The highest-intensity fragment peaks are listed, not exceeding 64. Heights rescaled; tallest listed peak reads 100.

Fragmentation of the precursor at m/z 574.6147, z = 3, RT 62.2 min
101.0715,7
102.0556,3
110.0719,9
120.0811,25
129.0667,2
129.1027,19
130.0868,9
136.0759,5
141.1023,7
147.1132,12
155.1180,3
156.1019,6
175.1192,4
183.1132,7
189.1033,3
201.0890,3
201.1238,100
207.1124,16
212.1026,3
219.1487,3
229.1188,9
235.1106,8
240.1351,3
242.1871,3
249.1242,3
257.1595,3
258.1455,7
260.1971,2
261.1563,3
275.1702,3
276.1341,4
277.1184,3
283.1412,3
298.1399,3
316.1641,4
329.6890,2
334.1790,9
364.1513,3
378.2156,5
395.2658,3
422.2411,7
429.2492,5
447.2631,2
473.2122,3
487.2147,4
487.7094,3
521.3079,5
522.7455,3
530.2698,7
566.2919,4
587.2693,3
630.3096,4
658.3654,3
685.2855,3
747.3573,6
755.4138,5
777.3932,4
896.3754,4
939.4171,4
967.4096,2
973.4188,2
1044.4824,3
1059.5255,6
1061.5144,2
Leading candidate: DISFEAPNAPHVFQK + a sodium ion in place of a proton (+21.982 Da) (site open)
Chance of being right: 90%
Precursor neutral mass: 1720.822 Da
Annotated peaks:
| m/z | ion |
|---|---|
| 101.0715 | Imm-Q |
| 110.0719 | Imm-H |
| 120.0811 | Imm-F |
| 129.1027 | y1-H2O |
| 130.0868 | y1-NH3 |
| 147.1132 | y1 |
| 201.1238 | a2 |
| 212.1026 | internal-PN |
| 229.1188 | b2 |
| 257.1595 | y2-H2O |
| 258.1455 | y2-NH3 |
| 261.1563 | y4^2+ |
| 275.1702 | y2 |
| 276.1341 | internal-FQ |
| 283.1412 | internal-APN |
| 298.1399 | b3-H2O |
| 329.6890 | y5^2+ |
| 378.2156 | y6^2+ |
| 422.2411 | y3 |
| 521.3079 | y4 |
| 630.3096 | y11^2+ |
| 658.3654 | y5 |
| 685.2855 | b6 |
| 747.3573 | y13^2+ |
| 755.4138 | y6 |
| 896.3754 | b8 |
| 939.4171 | a9 |
| 967.4096 | b9 |

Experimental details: Proteolysis was carried out with trypsin. The peptide ions were fragmented by HCD; the mass spectrometer was Q Exactive HF.